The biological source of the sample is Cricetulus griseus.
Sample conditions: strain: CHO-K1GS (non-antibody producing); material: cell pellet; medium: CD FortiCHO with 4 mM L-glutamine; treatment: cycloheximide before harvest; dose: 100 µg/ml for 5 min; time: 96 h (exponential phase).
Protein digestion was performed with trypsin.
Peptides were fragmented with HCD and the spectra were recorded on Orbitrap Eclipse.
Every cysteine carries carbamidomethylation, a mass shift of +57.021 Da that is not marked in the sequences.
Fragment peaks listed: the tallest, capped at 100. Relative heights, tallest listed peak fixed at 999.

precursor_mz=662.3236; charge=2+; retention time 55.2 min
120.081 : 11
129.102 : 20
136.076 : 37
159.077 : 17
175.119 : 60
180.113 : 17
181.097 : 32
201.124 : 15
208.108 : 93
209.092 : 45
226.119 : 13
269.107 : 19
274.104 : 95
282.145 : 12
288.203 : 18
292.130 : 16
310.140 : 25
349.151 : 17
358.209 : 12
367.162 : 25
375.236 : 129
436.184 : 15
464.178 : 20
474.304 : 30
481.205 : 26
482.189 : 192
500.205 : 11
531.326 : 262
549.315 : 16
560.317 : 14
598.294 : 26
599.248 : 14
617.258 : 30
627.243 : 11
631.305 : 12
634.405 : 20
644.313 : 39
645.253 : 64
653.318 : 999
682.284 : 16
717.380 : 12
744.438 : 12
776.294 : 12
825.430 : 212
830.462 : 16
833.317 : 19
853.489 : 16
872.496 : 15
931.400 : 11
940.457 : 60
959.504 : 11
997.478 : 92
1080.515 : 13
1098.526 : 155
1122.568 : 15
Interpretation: QPTGDYMGVSLR [0.99]
Chemical formula: C56H90N16O19S; Precursor error: +2.8 ppm; Cleavages seen: 10 of 11; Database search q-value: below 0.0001; Neutral mass: 1322.633 Da
Peaks accounted for: imm(Y) at 136.076 | int TG at 159.077 | y1 at 175.119 | int SL at 201.124 | b2-H2O at 208.108 | b2-NH3 at 209.092 | b2 at 226.119 | int TGD at 274.104 | y2 at 288.203 | b3-NH3 at 310.140 | y3-NH3 at 358.209 | b4-NH3 at 367.162 | y3 at 375.236 | y4 at 474.304 | b5-H2O at 481.205 | b5-NH3 at 482.189 | y5 at 531.326 | y11^2+ at 598.294 | b6-NH3 at 645.253 | precursor-H2O^2+ at 653.318 | b7-NH3 at 776.294 | y7 at 825.430 | b8-NH3 at 833.317 | b9-H2O at 931.400 | y8 at 940.457 | y9 at 997.478 | y10-H2O at 1080.515 | y10 at 1098.526